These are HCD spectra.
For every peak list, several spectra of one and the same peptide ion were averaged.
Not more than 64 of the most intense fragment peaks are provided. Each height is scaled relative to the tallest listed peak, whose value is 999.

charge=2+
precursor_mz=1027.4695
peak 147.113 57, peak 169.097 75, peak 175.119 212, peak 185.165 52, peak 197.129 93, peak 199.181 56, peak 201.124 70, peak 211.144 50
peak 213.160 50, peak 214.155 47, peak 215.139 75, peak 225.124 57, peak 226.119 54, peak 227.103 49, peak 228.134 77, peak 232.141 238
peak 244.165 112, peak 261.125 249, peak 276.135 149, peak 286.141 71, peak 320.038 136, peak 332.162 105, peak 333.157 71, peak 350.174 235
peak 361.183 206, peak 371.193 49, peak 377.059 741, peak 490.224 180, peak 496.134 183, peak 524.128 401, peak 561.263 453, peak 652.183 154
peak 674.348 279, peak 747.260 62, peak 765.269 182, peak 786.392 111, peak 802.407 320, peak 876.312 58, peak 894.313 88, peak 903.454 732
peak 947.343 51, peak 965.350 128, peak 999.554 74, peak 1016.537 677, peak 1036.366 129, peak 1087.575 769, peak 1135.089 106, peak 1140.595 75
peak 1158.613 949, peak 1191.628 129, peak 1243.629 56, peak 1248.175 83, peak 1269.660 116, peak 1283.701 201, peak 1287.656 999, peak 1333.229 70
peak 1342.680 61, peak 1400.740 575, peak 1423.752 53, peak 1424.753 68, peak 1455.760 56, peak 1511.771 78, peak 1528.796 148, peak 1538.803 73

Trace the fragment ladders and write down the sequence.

The uncharged mass of the precursor at m/z 1027.4695 (2+) is 2052.924 Da.

y-ion ladder, read starting at the C-terminus, from H2O plus a proton (19.018):
y1 175.119: +156.101 = R
y2 232.141: +57.022 = G
y3 361.183: +129.042 = E
y4 490.224: +129.041 = E
y5 561.263: +71.039 = A
y6 674.348: +113.085 = L/I
y7 802.407: +128.059 = Q
y8 903.454: +101.047 = T
y9 1016.537: +113.083 = L/I
y10 1087.575: +71.038 = A
y11 1158.613: +71.038 = A
y12 1287.656: +129.043 = E
y13 1400.740: +113.084 = L/I
y14 1528.796: +128.056 = Q
Remainder from the last y ion to MH+: 525.14 = an open gap

Together the steps give (525.14 Da)QLEAALTQLAEEGR, with each open stretch written as its mass. Mass does not tell L from I, so L stands for either.

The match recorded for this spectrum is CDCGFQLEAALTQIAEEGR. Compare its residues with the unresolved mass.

525.14 = CDCGF (calculated 525.135)
Peptide mass: 2052.924 Da (calculated).

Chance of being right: 99%
Fragment assignments: 175.12 -> y(1) +R; 232.14 -> y(2) +G; 361.18 -> y(3) +E; 490.22 -> y(4) +E; 561.26 -> y(5) +A; 674.35 -> y(6) +I; 802.41 -> y(7) +Q; 903.45 -> y(8) +T; 1016.54 -> y(9) +L; 1087.58 -> y(10) +A; 1158.61 -> y(11) +A; 1287.66 -> y(12) +E; 1400.74 -> y(13) +L; 1528.80 -> y(14) +Q; 1140.60 -> y(11)-H2O; 1511.77 -> y(14)-NH3; 197.13 -> int(LT-H2O); 215.14 -> int(LT); 276.14 -> int(FQ); 333.16 -> int(GFQ); 371.19 -> int(QLE)